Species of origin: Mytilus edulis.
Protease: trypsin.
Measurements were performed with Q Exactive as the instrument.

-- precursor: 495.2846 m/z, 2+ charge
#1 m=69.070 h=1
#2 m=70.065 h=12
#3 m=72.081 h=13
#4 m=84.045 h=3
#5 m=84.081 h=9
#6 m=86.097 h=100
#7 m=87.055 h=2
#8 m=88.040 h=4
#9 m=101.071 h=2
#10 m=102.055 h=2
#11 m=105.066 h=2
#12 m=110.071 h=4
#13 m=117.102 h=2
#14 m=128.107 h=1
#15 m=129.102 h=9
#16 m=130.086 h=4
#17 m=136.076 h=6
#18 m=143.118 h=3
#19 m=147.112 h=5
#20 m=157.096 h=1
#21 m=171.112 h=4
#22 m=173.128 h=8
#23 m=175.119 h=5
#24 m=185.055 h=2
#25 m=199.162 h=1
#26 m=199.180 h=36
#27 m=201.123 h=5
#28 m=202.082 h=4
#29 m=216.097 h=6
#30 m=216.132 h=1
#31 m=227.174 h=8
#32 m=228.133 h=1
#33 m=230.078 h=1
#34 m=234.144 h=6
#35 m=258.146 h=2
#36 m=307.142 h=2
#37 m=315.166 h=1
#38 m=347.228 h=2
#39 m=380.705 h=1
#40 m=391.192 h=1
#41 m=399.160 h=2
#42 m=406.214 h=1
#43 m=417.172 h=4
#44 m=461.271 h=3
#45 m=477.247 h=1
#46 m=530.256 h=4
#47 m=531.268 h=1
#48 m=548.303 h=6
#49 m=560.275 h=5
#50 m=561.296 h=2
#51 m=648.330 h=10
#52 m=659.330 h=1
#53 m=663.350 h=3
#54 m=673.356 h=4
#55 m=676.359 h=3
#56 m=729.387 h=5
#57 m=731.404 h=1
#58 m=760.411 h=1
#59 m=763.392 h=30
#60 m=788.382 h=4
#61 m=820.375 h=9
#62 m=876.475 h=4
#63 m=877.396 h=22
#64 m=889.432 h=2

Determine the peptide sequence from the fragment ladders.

Precursor neutral mass is 988.555 Da (m/z 495.2846, charge state 2+).

The y ladder begins at 19.018 (water plus a proton) and is read from the C-terminus:
y1 147.112: +128.094 = K
y2 234.144: +87.032 = S
y3 347.228: +113.084 = L/I
y4 461.271: +114.043 = N
y5 548.303: +87.032 = S
y6 676.359: +128.056 = Q
y7 763.392: +87.033 = S
y8 876.475: +113.083 = L/I
Gap from the last y ion to MH+: 113.09 = L/I

The match is LLSQSNISK (calculated mass 988.555 Da). Note that the steps do not separate L from I.

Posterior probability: 99%
Annotated peaks: imm. L/I (86.097) | a(2) (199.180) | y(7) (763.392) | y(1)-H2O (129.102) | imm. K-NH3 (84.081) | LS-CO internal (173.128) | b(2) (227.174) | y(5) (548.303) | y(2) (234.144) | SQ internal (216.097) | y(1) (147.112) | LS internal (201.123) | y(8) (876.475) | SQSN internal (417.172) | SN internal (202.082) | y(1)-NH3 (130.086) | imm. Q-NH3 (84.045) | y(4) (461.271) | y(6) (676.359) | y(3) (347.228) | imm. Q (101.071) | imm. N (87.055) | SNI internal (315.166) | y(2)-H2O (216.132) | y(6)-NH3 (659.330) | NI internal (228.133)